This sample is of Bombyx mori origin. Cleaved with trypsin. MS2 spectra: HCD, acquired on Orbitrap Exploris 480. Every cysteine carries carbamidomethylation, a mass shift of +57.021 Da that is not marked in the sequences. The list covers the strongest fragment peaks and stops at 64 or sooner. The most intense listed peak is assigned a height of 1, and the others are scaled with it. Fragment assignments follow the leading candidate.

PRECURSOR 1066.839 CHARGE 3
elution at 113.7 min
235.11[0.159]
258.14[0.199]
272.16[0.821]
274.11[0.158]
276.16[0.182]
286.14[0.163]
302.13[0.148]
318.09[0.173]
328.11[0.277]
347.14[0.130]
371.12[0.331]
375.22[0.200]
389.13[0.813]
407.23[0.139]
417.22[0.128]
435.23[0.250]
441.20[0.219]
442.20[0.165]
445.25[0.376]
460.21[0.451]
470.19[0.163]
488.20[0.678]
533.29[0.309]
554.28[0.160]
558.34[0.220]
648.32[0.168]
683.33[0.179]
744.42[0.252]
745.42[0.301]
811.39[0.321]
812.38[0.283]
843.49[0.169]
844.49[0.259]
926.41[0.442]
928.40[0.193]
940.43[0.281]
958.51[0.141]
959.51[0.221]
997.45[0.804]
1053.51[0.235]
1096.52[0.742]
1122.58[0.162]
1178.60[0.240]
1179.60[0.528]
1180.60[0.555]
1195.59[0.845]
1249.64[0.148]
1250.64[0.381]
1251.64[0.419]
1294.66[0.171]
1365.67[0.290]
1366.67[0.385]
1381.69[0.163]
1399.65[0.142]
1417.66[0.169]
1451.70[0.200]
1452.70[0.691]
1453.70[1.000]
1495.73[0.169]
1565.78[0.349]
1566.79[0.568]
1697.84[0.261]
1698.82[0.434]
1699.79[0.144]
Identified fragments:
ion	m/z
y26-H2O++	1453.70
y11	1195.59
b4	389.13
y9	997.45
y10	1096.52
b5	488.20
a5	460.21
y8	926.41
b4-H2O	371.12
y7	811.39
y5	533.29
y3	375.22
y2-H2O	258.14
y2	276.16
DSD internal	318.09
y12	1294.66
y14	1495.73
y6	648.32
b5-H2O	470.19
y13	1381.69
VAD internal	286.14
b3	274.11
SDV internal	302.13
Candidates:
#1 ADSDVPNDILEEQLYNSVVVADYDSAVEK with an M+1 precursor - 0.55
#2 ADSDVPN[Deamidated]DILEEQLYNSVVVADYDSAVEK - 0.30
Precursor neutral mass: 3197.495 Da (M+1 peak)